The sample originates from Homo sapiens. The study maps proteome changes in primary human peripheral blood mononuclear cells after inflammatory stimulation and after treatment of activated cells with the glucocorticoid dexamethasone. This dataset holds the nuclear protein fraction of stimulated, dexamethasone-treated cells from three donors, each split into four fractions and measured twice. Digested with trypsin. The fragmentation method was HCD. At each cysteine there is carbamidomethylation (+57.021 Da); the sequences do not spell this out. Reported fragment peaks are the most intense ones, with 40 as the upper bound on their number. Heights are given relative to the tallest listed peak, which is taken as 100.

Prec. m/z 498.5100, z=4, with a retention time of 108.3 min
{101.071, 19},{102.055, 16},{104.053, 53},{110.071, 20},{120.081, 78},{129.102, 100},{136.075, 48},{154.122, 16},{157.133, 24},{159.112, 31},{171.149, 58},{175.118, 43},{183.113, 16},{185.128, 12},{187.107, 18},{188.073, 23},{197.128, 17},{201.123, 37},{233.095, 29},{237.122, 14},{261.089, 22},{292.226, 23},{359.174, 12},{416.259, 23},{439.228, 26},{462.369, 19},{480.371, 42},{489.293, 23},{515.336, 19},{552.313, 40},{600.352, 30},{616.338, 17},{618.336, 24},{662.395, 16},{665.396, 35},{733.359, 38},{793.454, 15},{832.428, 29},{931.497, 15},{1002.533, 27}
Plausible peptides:
* MEVSVSDKLAVVDEWRK | 0.90
Modified residues: none
Molecular formula: C87H143N23O28S
Mass error: -4.2 ppm
Bond coverage: 7 of 16
Source protein: N-acylneuraminate cytidylyltransferase (CMAS, Q8NFW8)
Position in protein: 343-359
Taxon: Homo sapiens
Residues whose order the peaks leave open: M1-E2, V3-L9, W15-K17
What each peak is: y1-H2O = 129.10, immonium M = 104.05, y5 = 733.36, y6 = 832.43, a2 = 233.10, y8 = 1002.53, y4 = 618.34, y3 = 489.29, b2 = 261.09, immonium E = 102.06, y7 = 931.50